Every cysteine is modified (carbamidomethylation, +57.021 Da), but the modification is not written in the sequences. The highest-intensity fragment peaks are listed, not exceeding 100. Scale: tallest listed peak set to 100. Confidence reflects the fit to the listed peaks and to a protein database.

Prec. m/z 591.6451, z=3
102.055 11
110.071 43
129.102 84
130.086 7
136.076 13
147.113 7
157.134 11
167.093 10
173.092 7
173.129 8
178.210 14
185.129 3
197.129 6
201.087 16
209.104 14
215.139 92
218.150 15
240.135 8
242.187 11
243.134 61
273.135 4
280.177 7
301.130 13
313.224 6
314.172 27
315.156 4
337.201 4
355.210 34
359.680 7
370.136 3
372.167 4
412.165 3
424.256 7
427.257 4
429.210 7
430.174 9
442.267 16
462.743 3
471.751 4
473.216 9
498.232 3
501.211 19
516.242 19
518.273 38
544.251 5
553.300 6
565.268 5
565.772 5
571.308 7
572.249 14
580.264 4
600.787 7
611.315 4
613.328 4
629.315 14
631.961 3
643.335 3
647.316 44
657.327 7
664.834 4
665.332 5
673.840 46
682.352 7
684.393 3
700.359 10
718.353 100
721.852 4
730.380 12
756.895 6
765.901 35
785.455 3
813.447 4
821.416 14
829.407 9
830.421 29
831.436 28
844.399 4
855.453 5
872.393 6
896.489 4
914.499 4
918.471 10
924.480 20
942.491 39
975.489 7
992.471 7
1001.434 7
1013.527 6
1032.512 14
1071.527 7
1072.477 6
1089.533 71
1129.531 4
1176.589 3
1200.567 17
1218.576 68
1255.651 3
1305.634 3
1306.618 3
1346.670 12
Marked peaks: no assignments
Putative IDs: not identified
Measured neutral mass: 1771.913 Da

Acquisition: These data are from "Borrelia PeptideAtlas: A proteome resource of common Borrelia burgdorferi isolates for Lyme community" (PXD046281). Taxonomy: Borreliella burgdorferi. Experimental condition: run type: fraction series; strain: B31-5A4; extract: total proteome, high pH reversed-phase fractionation; fraction: fraction 14.